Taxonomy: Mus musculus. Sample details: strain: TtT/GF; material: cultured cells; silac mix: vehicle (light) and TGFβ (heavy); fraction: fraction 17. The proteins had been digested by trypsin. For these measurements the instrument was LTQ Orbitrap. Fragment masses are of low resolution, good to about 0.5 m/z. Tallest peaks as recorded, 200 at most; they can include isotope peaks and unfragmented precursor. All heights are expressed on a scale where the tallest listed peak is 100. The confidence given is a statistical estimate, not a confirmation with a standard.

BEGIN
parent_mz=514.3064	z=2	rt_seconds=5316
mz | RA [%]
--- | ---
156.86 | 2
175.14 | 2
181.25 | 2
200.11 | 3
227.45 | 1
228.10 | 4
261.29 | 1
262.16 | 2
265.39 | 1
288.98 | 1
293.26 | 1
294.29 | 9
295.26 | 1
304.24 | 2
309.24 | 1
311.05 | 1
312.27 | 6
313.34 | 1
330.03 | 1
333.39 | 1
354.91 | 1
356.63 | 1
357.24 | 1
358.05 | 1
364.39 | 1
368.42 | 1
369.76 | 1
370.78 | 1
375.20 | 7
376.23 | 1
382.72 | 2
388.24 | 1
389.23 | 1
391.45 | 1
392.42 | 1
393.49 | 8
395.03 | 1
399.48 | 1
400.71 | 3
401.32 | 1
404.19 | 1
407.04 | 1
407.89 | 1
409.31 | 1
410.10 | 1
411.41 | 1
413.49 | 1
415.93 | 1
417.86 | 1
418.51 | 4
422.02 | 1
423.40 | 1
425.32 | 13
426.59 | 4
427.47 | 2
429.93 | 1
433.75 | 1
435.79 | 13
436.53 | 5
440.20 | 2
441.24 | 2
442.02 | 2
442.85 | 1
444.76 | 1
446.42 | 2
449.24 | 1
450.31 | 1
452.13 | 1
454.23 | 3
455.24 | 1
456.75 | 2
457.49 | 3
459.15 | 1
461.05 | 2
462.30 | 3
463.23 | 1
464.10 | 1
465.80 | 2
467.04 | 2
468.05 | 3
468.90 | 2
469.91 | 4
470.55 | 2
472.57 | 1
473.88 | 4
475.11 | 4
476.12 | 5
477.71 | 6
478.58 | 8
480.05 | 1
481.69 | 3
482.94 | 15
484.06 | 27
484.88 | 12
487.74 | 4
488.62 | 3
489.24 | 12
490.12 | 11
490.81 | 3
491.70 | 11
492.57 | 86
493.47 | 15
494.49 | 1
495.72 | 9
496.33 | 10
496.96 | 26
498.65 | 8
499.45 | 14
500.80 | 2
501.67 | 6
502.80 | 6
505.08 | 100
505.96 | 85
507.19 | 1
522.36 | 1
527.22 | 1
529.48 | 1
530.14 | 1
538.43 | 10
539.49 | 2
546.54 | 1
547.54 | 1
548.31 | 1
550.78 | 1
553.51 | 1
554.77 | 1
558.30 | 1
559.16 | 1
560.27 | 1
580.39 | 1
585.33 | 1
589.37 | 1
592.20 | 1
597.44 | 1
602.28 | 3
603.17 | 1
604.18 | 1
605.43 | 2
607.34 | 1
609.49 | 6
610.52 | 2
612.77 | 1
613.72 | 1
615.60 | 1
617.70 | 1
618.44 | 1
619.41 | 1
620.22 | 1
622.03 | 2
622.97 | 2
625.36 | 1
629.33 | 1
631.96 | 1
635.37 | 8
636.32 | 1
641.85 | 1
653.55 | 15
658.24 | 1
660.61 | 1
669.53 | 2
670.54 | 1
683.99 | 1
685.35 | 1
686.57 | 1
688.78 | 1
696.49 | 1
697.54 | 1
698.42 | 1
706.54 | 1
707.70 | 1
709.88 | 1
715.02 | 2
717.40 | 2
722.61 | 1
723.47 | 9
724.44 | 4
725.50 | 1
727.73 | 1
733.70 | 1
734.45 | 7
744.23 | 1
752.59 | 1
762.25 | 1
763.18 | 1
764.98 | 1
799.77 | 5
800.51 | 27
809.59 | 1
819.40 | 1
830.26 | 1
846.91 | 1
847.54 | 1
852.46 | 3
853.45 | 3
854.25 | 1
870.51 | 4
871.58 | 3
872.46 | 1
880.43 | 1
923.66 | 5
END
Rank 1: NLM[Oxidation]FLVLR[Label:13C(6)] (confidence 0.99)
Mods: oxidation on M3 and a heavy SILAC label on R8 | Elemental formula: C41[13C]6H80N12O11S | Calculated monoisotopic mass: 1026.5992 Da | Mass error: -0.9 ppm | Share of listed intensity explained: 22% | Bonds covered: 5 of 7 | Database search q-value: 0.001 | Source protein: Asparagine--tRNA ligase, cytoplasmic (Nars1, Q8BP47) | Organism: Mus musculus | Residues whose order the peaks leave open: N1-L2, F4-L5
Identified fragments:
181.25	y1
200.11	a2
228.10	b2
294.29	y2
375.20	b3
376.23	b3 isotope
393.49	y3
505.08	precursor-H2O^2+
635.37	b5
636.32	b5 isotope
653.55	y5
734.45	b6
800.51	y6